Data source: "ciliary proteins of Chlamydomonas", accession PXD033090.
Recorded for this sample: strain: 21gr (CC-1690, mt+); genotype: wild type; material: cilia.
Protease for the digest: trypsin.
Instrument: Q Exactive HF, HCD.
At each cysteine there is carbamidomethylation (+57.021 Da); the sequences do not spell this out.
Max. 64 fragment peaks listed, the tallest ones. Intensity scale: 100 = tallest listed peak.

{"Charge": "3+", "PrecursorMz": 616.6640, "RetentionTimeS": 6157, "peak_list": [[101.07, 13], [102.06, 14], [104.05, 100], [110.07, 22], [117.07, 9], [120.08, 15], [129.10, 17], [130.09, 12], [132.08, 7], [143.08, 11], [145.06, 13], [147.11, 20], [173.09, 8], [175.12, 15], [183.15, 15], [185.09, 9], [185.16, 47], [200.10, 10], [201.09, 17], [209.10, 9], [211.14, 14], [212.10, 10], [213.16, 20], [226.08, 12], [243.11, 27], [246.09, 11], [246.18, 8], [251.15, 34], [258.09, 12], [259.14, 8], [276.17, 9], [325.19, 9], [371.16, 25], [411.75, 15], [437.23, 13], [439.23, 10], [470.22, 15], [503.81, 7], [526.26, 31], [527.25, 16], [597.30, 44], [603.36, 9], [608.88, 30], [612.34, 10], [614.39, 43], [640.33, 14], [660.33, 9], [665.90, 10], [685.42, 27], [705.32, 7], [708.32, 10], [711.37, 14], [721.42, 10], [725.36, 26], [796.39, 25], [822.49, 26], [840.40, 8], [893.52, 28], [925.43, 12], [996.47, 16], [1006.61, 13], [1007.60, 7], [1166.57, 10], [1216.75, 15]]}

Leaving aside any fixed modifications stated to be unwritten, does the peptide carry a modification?
No, none.

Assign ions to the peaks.
y1 147.11
y2 246.18
y6 614.39
y7 685.42
y8 822.49
y8++ 411.75
y9 893.52
y10 1006.61
y10++ 503.81
y12 1216.75
y12++ 608.88
y13++ 665.90
b2 145.06
y1-H2O 129.10
y1-NH3 130.09
y14-NH3++ 721.42
b3-H2O 258.09
a2 117.07
internal-NPL 325.19
internal-PLLAHA 603.36
imm(Q) 101.07
imm(M) 104.05
imm(H) 110.07

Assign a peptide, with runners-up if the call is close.
GSMNQNPLLAHAPLGTVK
Confidence in the match: confident, 99%
Not ruled out: none

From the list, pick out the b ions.
b2.